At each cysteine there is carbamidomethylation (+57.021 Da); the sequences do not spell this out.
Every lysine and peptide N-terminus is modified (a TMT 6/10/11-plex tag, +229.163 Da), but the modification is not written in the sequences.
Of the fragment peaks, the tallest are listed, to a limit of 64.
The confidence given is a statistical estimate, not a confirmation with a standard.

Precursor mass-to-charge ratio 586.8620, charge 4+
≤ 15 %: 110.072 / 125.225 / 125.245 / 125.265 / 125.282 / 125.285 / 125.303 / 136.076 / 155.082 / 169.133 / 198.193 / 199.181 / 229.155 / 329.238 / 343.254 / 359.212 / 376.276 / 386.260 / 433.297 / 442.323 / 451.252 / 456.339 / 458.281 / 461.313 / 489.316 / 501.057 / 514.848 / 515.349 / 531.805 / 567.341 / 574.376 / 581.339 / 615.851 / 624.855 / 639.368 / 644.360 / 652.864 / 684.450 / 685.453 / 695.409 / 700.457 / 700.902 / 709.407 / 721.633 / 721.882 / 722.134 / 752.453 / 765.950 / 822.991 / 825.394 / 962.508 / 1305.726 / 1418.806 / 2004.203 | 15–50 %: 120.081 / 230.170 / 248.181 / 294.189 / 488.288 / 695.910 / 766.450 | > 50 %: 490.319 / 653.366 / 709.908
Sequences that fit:
1) CKIDSVSGLLLLPGGK | 0.99
Formula: C97[13C]12H189N22[15N]3O28S | Calculated monoisotopic mass: 2343.4168 Da | Precursor error: +0.9 ppm | Backbone bonds with an ion: 12 of 15 | Organism: Gadus morhua | Order not shown by the fragments: C1-D4
Identified fragments: b9++ (709.91), b8++ (653.37), y3 (490.32), b10++ (766.45), y4++ (294.19), b4++ (488.29), intact tag (230.17), y2 (433.30), b8-H2O++ (644.36), b7++ (624.86), y1 (376.28), b6++ (581.34), b5++ (531.81), b11++ (822.99), y5 (700.46), int(PG) (155.08), b8 (1305.73), b9 (1418.81), b7-H2O++ (615.85), b9-H2O++ (700.90)

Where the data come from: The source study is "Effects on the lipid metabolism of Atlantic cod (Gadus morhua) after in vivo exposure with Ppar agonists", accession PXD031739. The sample material stems from Gadus morhua. Sample details: material: liver. The digestion used trypsin. These are HCD spectra acquired on Q Exactive.